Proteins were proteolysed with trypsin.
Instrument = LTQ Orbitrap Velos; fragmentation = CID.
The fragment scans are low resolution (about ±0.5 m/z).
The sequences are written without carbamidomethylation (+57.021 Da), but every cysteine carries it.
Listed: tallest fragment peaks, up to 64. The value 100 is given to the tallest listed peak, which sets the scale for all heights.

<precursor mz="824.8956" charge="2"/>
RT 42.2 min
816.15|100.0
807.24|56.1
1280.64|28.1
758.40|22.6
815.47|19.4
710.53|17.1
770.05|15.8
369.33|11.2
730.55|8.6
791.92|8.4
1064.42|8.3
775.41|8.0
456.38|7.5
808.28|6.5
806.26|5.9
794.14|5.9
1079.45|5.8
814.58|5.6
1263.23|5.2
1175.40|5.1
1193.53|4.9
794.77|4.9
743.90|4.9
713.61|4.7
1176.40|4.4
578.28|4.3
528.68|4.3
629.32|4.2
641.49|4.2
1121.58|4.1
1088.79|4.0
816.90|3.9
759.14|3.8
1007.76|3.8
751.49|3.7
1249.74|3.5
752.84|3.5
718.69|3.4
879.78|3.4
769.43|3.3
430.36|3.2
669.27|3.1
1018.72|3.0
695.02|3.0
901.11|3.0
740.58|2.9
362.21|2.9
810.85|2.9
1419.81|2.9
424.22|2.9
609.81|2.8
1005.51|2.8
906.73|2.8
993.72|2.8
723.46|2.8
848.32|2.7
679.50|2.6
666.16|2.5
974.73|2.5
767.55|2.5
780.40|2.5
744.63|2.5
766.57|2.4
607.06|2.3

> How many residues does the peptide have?
Length: 14 residues.

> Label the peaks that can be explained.
y(3) (369.33) | y(4) (456.38) | y(6) (713.61) | y(10) (1121.58) | y(11) (1249.74) | b(5) (629.32) | b(11) (1280.64) | p-H2O++ (816.15)

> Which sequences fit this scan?
1) NVWQTGSYAWSPPR - 99%

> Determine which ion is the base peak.
Ion p-H2O++ is the peak at m/z 816.15: the whole peptide after loss of water.

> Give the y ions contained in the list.
y3, y4, y6, y10 and y11.

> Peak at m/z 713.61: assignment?
The identity of the m/z 713.61 peak is y(6): the last 6 residues (AWSPPR), charge 1+.

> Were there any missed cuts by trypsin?
Zero.